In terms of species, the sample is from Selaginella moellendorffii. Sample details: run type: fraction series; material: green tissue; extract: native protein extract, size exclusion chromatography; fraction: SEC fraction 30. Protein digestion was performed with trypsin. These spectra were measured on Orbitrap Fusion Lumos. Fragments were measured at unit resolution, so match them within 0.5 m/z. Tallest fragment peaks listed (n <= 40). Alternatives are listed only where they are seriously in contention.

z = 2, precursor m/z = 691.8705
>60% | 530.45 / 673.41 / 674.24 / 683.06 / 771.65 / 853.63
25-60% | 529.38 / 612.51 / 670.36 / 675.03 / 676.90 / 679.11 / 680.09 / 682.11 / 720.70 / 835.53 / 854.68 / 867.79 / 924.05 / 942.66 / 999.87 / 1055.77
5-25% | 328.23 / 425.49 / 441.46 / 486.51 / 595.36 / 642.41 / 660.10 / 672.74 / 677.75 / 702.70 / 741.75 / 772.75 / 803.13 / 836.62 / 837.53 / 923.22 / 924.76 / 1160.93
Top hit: DIVLGNGPSPPIGF
Match confidence: 65%
Peak annotations:
  328.23 b3
  441.46 b4
  530.45 y5
  595.36 b6-NH3
  612.51 b6
  683.06 precursor-H2O++
  771.65 y8
  772.75 y8 iso1
  835.53 b9-H2O
  853.63 b9
  854.68 b9 iso1
  942.66 y10
  1055.77 y11
  1160.93 b12